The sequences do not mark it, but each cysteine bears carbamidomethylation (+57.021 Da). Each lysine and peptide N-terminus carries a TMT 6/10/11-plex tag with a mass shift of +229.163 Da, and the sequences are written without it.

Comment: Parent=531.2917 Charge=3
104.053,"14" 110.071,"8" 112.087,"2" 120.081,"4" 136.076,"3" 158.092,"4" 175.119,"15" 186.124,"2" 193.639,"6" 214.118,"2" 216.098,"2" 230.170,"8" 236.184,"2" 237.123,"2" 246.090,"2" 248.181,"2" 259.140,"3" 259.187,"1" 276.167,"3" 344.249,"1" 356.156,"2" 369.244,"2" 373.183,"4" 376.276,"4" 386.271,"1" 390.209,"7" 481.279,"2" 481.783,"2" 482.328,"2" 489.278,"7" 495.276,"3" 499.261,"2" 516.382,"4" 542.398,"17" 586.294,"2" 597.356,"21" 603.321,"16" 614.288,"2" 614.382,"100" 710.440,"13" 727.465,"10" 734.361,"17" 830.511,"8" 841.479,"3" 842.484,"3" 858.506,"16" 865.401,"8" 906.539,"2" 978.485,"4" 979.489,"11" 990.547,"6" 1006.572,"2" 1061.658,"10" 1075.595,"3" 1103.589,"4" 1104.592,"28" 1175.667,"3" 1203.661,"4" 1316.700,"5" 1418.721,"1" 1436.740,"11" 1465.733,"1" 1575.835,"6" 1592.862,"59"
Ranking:
1. RLDLMMNVNTR - 99%
Mods: only the fixed ones
Molecular formula: C63[13C]4H119N20[15N]O19S2
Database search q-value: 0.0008
Protein: Hydroxysteroid dehydrogenase-like protein 2 (HSDL2, Q6YN16)
Measured neutral mass: 1590.853 Da
Residues the ladder does not order: L2-D3
Labelled peaks: 104.053 (immonium M), 112.087 (immonium R-NH3), 158.092 (y1-NH3), 175.119 (y1), 186.124 (int(NV-CO)), 193.639 (b1^2), 214.118 (int(NV)), 216.098 (int(NT)), 230.170 (intact tag), 246.090 (int(MN)), 259.140 (y2-NH3), 276.167 (y2), 373.183 (y3-NH3), 386.271 (b1), 390.209 (y3), 482.328 (b2-NH3), 489.278 (y4), 495.276 (b6^2), 586.294 (y5-NH3), 597.356 (b3-NH3), 603.321 (y5), 614.382 (b3), 710.440 (b4-NH3), 727.465 (b4), 734.361 (y6), 830.511 (a5), 841.479 (b5-NH3), 842.484 (b5-NH3 M+1), 858.506 (b5), 865.401 (y7), 978.485 (y8), 1075.595 (a7), 1103.589 (b7), 1316.700 (b9)

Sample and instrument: Source species: Homo sapiens. Biopsies lysed in 8 M urea, homogenized, reduced/alkylated, trypsin digested, TMT-11plex labelled and pooled; offline reverse-phase fractionation (discovery cohort); TiO2 phosphopeptide enrichment; Easy nLC 1200 nanoflow LC on Q Exactive HF-X, HCD; MaxQuant search. Recorded for this sample: material: esophageal biopsy; multiplexed: Barrett's esophagus, paired adjacent normal and non-Barrett's control biopsies. Peptides were produced with trypsin as the protease. These spectra were measured on Q Exactive HF-X. Where isotope peaks gave a fragment's charge, it was converted to its singly charged m/z.